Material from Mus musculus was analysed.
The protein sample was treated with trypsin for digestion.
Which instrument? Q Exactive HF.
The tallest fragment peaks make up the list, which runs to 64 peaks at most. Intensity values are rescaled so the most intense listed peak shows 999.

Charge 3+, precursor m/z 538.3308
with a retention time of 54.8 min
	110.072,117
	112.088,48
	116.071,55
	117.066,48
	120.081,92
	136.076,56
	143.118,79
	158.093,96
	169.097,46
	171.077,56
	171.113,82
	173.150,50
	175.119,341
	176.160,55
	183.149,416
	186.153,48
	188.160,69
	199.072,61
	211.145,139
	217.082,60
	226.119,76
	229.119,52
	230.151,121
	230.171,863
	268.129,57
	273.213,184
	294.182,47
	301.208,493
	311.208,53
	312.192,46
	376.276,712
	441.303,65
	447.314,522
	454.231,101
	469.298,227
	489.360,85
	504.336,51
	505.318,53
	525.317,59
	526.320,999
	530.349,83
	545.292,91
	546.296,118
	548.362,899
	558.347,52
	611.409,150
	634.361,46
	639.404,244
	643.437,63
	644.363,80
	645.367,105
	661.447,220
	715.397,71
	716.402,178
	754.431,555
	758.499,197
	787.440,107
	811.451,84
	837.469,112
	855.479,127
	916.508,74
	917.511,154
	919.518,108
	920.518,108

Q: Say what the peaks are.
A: 376.276 (y1), 447.314 (y2), 548.362 (y3), 661.447 (y4), 758.499 (y5), 301.208 (b1), 469.298 (b3), 526.320 (b4), 639.404 (b5), 754.431 (b6), 855.479 (b7), 530.349 (y3-H2O), 643.437 (y4-H2O), 837.469 (b7-H2O), 273.213 (a1), 441.303 (a3), 611.409 (a5), 143.118 (int GI-CO), 169.097 (int PA), 171.113 (int GI), 183.149 (int PL-CO), 199.072 (int DT-H2O), 211.145 (int PL), 217.082 (int DT), 226.119 (int PAG), 229.119 (int ID), 294.182 (int TPL-H2O), 312.192 (int TPL), 454.231 (int PAGID), 230.171 (tag ion)

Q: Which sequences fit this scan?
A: [TMT6plex]-APAGIDTPLTAK[TMT6plex]
Confidence: 99%